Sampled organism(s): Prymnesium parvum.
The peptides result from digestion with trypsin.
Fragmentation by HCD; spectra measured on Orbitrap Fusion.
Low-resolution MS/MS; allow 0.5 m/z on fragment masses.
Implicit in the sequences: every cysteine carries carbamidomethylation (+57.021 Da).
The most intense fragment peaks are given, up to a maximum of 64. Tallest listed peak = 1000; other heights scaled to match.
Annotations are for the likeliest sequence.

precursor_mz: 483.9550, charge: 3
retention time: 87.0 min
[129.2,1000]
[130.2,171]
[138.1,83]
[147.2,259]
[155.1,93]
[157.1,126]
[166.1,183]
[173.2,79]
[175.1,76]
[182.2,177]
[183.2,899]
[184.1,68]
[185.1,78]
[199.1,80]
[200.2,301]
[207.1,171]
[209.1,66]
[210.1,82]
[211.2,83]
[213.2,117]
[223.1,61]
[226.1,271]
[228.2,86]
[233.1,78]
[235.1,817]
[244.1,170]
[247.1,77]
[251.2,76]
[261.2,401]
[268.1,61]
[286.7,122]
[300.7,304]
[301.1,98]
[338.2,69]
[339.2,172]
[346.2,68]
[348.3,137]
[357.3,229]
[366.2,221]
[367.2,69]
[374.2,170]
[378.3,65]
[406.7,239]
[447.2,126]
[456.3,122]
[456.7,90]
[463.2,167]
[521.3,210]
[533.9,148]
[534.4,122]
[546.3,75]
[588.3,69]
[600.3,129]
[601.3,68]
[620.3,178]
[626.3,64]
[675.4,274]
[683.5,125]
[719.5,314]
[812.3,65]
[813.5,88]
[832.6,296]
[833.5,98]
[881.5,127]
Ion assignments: y1 147.2, y2 261.2, y3 374.2, y4 521.3, y5 620.3, y6 719.5, y7 832.6, y9^2 533.9, b2 228.2, y1-H2O 129.2, y2-NH3 244.1, b2-H2O 210.1, b2-NH3 211.2, b3-NH3 268.1, b5-H2O 463.2, b6-H2O 600.3, b6-H2O^2 300.7, b8-H2O^2 406.7, b9-H2O^2 456.3, a2 200.2, y3-NH3 or b7-H2O^2 357.3, b7^2 or b4-H2O 366.2, y7+i 833.5
ID: QVGVPHLVVFLNK (99%)
Calculated monoisotopic mass: 1448.8504 Da
Protein's organism: Prymnesium parvum
Precursor neutral mass: 1448.843 Da
Order taken from the database: Q1-V2, G3-V4, P5-H6